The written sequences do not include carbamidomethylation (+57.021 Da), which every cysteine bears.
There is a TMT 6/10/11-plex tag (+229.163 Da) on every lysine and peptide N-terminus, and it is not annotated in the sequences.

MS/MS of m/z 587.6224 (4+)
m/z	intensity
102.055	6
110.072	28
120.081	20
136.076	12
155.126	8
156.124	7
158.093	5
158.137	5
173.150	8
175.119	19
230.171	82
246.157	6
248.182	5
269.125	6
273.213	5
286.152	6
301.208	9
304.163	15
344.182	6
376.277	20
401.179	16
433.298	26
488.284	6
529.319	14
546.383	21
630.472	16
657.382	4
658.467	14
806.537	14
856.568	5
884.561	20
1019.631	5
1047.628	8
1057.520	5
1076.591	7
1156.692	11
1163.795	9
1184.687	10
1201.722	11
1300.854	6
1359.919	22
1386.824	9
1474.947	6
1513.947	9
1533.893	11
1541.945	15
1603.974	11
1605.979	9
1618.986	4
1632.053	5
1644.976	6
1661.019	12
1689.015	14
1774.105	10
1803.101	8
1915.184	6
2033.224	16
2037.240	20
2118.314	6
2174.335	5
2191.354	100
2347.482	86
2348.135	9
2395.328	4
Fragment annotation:
- y1, 376.277
- y2, 433.298
- y3, 546.383
- y5, 806.537
- y6, 1163.795
- y7, 1300.854
- b1, 301.208
- b2, 658.467
- b4, 884.561
- b5, 1047.628
- b6, 1184.687
- b7, 1541.945
- b8, 1689.015
- b10, 1915.184
- a1, 273.213
- a2, 630.472
- a4, 856.568
- a5, 1019.631
- a6, 1156.692
- a7, 1513.947
- a8, 1661.019
- prec, 2347.482
- imm E, 102.055
- imm H, 110.072
- imm F, 120.081
- imm Y, 136.076
- tag ion, 230.171
Proposed peptides:
1. AKPEYHKFLIGK, 99%
Monoisotopic mass: 2346.4599 Da | Organism: Homo sapiens | Measured neutral mass: 2346.460 Da | Order not fixed by the main ion series: P3-E4

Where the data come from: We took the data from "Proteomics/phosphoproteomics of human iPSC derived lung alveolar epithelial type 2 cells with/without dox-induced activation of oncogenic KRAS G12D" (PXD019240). Taxonomy: Homo sapiens. Sample details: strain: iPSC line with NKX2-1 GFP and SFTPC tdTomato reporters; material: iPSC-derived alveolar epithelial type 2 cells; genotype: doxycycline-inducible KRAS G12D in AAVS1; extract: whole proteome; tmt mix: doxycycline vs vehicle. Protein cleavage by trypsin. MS/MS acquired on Q Exactive HF-X. Charge deconvolution was applied to those fragments whose charge was readable.